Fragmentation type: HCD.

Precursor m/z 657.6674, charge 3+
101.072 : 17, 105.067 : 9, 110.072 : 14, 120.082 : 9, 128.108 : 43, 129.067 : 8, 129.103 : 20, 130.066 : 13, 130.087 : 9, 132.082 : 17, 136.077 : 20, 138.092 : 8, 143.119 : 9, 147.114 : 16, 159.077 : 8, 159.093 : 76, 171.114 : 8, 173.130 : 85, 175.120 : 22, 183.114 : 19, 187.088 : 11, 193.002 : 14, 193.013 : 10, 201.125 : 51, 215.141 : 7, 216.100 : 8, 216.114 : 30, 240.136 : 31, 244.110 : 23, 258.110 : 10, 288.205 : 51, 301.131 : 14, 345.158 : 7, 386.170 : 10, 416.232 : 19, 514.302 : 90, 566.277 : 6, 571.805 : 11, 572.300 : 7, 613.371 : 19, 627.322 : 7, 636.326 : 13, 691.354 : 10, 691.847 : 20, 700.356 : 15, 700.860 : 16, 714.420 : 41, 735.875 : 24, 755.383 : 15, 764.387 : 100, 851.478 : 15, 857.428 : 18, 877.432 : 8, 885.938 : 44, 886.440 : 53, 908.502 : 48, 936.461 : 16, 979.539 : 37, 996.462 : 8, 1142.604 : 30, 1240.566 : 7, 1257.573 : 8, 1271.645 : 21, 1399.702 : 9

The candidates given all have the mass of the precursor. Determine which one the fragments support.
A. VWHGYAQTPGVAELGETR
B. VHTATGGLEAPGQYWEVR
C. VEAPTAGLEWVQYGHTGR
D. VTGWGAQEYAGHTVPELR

D fits best. Matched fragment ions of the b and y series: 3 for A, 3 for B, 2 for C and 21 for D.

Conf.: very strong
Fragment assignments:
764.387  y14(2+)
514.302  y4
173.130  a2
159.093  imm W
886.440  y16(2+) iso1
201.125  b2
288.205  y2
908.502  y8
885.938  y16(2+)
714.420  y6
979.539  y9
240.136  b3-18
1142.604  y10
216.114  int(GW-28)
735.875  y13(2+)
244.110  int(GW)
175.120  y1
1271.645  y11
691.847  y12-17(2+)
136.077  imm Y
183.114  b2-18
613.371  y5
857.428  y15(2+)
101.072  imm Q
936.461  y17(2+)
700.860  y12(2+) iso1
700.356  y12(2+)
851.478  y7
755.383  y14-18(2+)
110.072  imm H
301.131  int(GWG)
636.326  y11(2+)
571.805  y10(2+)
691.354  y12-18(2+)
258.110  int(QE)
386.170  int(GAQE)
1399.702  y12
877.432  y16-17(2+)
129.067  int(GA)
159.077  int(TG)
1257.573  b12
345.158  int(TGW)
627.322  y11-18(2+)